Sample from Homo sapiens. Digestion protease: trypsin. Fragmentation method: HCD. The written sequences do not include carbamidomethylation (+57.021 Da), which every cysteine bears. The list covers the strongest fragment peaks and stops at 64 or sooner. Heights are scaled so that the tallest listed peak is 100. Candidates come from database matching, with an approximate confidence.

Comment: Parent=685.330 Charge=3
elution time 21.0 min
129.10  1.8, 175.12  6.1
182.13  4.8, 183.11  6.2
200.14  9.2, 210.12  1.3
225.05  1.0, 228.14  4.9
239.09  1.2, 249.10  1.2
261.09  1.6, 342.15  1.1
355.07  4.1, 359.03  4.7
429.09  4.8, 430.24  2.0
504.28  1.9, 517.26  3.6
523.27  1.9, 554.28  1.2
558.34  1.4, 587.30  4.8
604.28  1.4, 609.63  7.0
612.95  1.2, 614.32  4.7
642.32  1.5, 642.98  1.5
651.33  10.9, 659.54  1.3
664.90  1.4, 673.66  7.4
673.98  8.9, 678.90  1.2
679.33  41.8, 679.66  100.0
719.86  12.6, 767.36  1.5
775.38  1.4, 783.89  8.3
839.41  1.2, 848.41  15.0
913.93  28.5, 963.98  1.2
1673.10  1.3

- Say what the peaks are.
  175.12 (y1); 504.28 (y4); 523.27 (y8²⁺); 587.30 (y9²⁺); 651.33 (y10²⁺); 719.86 (y11²⁺); 783.89 (y12²⁺); 848.41 (y13²⁺); 913.93 (y14²⁺); 609.63 (y14³⁺); 228.14 (b2); 642.32 (y10-H2O²⁺); 775.38 (y12-NH3²⁺); 839.41 (y13-H2O²⁺); 210.12 (b2-H2O); 342.15 (b3-NH3); 200.14 (a2); 679.33 (prec-H2O³⁺); 679.66 (prec-NH3³⁺); 261.09 (internal-ME)

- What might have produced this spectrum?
  QVMEQHQQQRQESLER
P(correct): 0.90